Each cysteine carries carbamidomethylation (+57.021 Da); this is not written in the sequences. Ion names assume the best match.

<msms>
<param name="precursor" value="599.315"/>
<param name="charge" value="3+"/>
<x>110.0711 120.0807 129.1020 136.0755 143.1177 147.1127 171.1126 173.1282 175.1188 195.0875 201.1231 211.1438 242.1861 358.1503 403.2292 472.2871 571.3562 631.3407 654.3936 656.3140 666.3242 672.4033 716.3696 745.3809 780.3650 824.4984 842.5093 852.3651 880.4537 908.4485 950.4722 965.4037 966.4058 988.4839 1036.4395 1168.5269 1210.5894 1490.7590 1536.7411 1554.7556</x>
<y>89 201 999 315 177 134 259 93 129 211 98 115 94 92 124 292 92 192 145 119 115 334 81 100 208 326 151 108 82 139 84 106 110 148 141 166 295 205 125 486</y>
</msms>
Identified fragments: 136.0755 [imm(Y)]; 175.1188 [y1+]; 242.1861 [b2+]; 666.3242 [y6+]; 716.3696 [y7-CH4SO+]; 780.3650 [y7+]; 950.4722 [y9+]; 1210.5894 [y11+]; 1490.7590 [y14-CH4SO+]; 1536.7411 [y14-H2O+]; 1554.7556 [y14+]
Sequence: LKTDKPYGINGSM(ox)SLR
How sure: 90%
Formula: C77H130N22O25S
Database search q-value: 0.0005
Precursor neutral mass: 1794.923 Da

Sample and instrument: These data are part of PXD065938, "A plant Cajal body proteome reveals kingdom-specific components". organism=Nicotiana benthamiana. Experimental condition: material: leaf nuclear fractions and isolated Cajal bodies; extract: fluorescence-activated sorted nuclei and particles, crosslink reversed; method: label-free, Orbitrap Exploris 480, top20 HCD; pooled peak list. The sample was digested using trypsin. The peak lists were processed by MaxQuant, which moves fragments of known charge to their 1+ m/z.